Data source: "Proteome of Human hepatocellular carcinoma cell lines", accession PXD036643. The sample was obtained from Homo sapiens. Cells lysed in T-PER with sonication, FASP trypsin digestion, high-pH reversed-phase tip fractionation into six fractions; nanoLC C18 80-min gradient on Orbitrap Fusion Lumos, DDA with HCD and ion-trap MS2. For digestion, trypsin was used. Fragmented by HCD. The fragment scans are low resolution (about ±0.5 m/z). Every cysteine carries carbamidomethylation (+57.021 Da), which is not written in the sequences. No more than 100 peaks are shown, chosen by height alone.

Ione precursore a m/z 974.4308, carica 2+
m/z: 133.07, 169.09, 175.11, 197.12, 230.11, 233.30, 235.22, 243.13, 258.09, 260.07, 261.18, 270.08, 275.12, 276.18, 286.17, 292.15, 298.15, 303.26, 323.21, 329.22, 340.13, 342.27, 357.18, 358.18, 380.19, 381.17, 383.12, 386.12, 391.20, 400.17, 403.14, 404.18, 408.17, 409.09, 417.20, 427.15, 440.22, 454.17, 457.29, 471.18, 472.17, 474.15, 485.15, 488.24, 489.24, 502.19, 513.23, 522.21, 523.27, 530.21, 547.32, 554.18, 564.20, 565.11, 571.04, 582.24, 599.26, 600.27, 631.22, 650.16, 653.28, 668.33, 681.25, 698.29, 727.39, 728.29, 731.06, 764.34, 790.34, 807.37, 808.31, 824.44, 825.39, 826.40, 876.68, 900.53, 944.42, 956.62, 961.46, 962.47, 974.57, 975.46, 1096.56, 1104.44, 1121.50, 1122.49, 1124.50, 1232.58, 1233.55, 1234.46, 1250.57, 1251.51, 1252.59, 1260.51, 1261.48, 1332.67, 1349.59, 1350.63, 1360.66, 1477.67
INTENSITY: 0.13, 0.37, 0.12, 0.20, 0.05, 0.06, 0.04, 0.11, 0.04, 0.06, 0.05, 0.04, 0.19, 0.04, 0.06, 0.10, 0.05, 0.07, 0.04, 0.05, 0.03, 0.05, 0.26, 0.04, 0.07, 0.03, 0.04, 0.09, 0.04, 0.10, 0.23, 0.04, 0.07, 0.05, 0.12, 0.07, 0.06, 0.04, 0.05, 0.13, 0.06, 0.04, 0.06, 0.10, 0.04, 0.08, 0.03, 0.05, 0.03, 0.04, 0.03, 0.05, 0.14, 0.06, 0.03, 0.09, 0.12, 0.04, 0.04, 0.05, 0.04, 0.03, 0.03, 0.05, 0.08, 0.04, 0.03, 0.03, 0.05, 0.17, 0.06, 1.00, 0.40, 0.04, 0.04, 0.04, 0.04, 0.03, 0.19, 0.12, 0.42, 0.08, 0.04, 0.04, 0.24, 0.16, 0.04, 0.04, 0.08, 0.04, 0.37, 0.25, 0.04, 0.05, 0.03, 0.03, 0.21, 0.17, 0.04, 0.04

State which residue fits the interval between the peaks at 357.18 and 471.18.
The interval measures 114.00 and matches asparagine (N), residue mass 114.04.

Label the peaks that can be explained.
169.09,a(2)
175.11,y(1)
197.12,b(2)
286.17,y(2)-NH3
303.26,y(2)
329.22,a(3)
357.18,b(3)
358.18,b(3) 13C
400.17,y(3)-NH3
417.20,y(3)
454.17,b(4)-NH3
471.18,b(4)
547.32,y(4)-NH3
564.20,y(4)
565.11,y(4) 13C
582.24,b(5)-NH3
599.26,b(5)
600.27,b(5) 13C
681.25,b(6)-NH3
698.29,b(6)
727.39,y(5)
728.29,y(5) 13C
807.37,y(6)-NH3
808.31,y(6)-NH3 13C
824.44,y(6)
825.39,y(6) 13C
944.42,y(7)-NH3
961.46,y(7)
962.47,y(7) 13C
1104.44,y(8)-NH3
1121.50,y(8)
1122.49,y(8) 13C
1124.50,b(9)
1232.58,y(9)-H2O
1233.55,y(9)-NH3
1234.46,y(9)-NH3 13C
1250.57,y(9)
1251.51,y(9) 13C
1332.67,y(10)-NH3
1349.59,y(10)
1350.63,y(10) 13C
1477.67,y(11)

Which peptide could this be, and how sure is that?
PVCNQVECHPYFNQR (confidence 0.99)

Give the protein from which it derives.
Aldo-keto reductase family 1 member C1 (AKR1C1, Q04828), residues 186 to 200; it is shared, with other genes numbering 1.